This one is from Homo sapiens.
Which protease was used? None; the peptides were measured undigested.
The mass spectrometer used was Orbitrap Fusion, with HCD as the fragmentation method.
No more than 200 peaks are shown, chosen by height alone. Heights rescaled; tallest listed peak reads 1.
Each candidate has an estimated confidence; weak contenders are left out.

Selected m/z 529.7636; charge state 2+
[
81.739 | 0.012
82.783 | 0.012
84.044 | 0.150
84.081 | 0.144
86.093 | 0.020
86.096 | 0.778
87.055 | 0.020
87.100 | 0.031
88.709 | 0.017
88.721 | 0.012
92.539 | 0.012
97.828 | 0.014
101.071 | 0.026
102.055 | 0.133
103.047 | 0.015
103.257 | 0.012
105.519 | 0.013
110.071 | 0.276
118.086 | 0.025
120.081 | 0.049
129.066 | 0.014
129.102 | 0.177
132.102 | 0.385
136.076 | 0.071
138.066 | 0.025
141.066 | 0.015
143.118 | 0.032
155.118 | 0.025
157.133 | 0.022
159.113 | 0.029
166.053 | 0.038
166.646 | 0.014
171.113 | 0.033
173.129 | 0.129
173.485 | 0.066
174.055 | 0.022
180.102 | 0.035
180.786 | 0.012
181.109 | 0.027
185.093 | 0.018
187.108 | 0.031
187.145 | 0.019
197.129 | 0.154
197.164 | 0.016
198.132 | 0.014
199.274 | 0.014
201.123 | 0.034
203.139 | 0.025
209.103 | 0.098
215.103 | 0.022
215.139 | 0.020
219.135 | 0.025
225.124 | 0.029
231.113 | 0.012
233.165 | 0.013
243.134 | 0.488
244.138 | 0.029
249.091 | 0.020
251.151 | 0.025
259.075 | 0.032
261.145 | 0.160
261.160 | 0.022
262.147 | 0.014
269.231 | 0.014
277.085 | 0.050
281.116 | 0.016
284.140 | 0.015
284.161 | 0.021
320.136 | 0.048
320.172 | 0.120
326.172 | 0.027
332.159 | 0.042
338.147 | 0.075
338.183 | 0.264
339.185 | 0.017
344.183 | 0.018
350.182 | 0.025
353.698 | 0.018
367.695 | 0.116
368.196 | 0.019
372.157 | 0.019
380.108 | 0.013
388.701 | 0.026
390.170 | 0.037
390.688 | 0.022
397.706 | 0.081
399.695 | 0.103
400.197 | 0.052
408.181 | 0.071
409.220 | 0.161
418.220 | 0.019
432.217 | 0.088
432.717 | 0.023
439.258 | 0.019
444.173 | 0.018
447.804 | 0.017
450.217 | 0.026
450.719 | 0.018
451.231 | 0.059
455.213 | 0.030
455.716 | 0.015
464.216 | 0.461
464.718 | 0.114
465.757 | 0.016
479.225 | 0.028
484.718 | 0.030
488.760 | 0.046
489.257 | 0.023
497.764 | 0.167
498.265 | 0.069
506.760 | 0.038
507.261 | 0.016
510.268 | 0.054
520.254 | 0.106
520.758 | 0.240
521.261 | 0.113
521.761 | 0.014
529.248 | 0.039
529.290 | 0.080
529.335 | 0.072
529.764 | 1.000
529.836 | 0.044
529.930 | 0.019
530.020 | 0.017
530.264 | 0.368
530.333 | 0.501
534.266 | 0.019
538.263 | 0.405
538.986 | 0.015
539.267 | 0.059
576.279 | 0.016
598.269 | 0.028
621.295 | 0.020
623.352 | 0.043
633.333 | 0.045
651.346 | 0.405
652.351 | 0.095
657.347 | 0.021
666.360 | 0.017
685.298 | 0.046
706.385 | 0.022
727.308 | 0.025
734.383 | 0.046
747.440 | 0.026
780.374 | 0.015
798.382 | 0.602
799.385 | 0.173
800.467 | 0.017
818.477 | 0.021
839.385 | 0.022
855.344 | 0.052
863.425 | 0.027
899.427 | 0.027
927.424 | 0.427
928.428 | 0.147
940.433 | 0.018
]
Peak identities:
imm. E-18	84.044
imm. L/I	86.096
imm. L/I isotope	87.100
imm. E	102.055
imm. H	110.071
y1	132.102
a2	173.129
internal-HA-28	181.109
b2	201.123
internal-HA	209.103
y2-18	243.134
y2-18 isotope	244.138
internal-M[Oxidation]E-28	249.091
internal-LH	251.151
internal-M[Oxidation]E-18	259.075
y2	261.145
y2 isotope	262.147
internal-M[Oxidation]E	277.085
internal-HAE-18	320.136
b3-18	320.172
internal-HAE	338.147
b3	338.183
b3 isotope	339.185
y3-64	344.183
y3-18	390.170
b7-18(2+)	390.688
b7(2+)	399.695
b7(2+) isotope	400.197
y3	408.181
b4	409.220
internal-LHAE	451.231
b8-18(2+)	455.213
b8-18(2+) isotope	455.716
b8(2+)	464.216
b8(2+) isotope	464.718
precursor-64(2+)	497.764
precursor-64(2+) isotope	498.265
a5	510.268
b5-18	520.254
precursor-18(2+)	520.758
precursor-18(2+) isotope	521.261
precursor-18(2+) 2nd isotope	521.761
precursor(2+)	529.764
b5	538.263
b5 isotope	539.267
a6	623.352
b6-18	633.333
b6	651.346
b6 isotope	652.351
y6-64	657.347
b7-64	734.383
b7-18	780.374
b7	798.382
b7 isotope	799.385
b8-64	863.425
a8	899.427
b8	927.424
b8 isotope	928.428
What it could be:
* SLHAEIM[Oxidation]EL [0.99]
Mods: oxidation on M7 | Molecular formula: C45H75N11O16S | Monoisotopic mass: 1057.5114 Da | Source protein: Inhibitor of nuclear factor kappa-B kinase subunit alpha (CHUK, O15111) | Location: 536-544 | Organism: Homo sapiens